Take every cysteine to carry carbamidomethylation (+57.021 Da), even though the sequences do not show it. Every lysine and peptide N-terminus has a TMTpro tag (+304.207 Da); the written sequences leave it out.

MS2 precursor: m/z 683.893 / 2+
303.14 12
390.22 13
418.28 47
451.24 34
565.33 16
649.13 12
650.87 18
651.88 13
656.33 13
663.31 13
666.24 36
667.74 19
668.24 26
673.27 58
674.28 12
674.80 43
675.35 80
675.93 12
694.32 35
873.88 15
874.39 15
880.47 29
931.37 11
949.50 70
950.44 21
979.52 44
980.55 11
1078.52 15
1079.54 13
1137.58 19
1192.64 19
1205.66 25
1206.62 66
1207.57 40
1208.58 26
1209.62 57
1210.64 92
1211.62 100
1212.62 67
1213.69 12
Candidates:
1) LFEWVVNR: almost certain, 99%
Modified residues: only the fixed ones | Calculated monoisotopic mass: 1365.7730 Da | Backbone bonds with an ion: 7 of 7 | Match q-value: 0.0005 | Precursor neutral mass: 1365.771 Da | Stretches of unproven order: none
Ion assignments:
303.14 12 ?
390.22 13 a1
418.28 47 b1
451.24 34 ?
565.33 16 b2
649.13 12 ?
650.87 18 ?
651.88 13 ?
656.33 13 y5-NH3
663.31 13 ?
666.24 36 a3
667.74 19 ?
668.24 26 ?
673.27 58 y5
674.28 12 y5+i
674.80 43 ?
675.35 80 parent-H2O^2
675.93 12 ?
694.32 35 b3
873.88 15 ?
874.39 15 ?
880.47 29 b4
931.37 11 y7-H2O
949.50 70 y7
950.44 21 y7+i
979.52 44 b5
980.55 11 b5+i
1078.52 15 b6
1079.54 13 b6+i
1137.58 19 ?
1192.64 19 b7
1205.66 25 ?
1206.62 66 ?
1207.57 40 ?
1208.58 26 ?
1209.62 57 ?
1210.64 92 ?
1211.62 100 ?
1212.62 67 ?
1213.69 12 ?

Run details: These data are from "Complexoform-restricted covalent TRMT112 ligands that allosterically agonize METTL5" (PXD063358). Species sampled: Homo sapiens. Protein cleavage by trypsin. The method of fragmentation was CID. Fragment masses are of low resolution, good to about 0.5 m/z.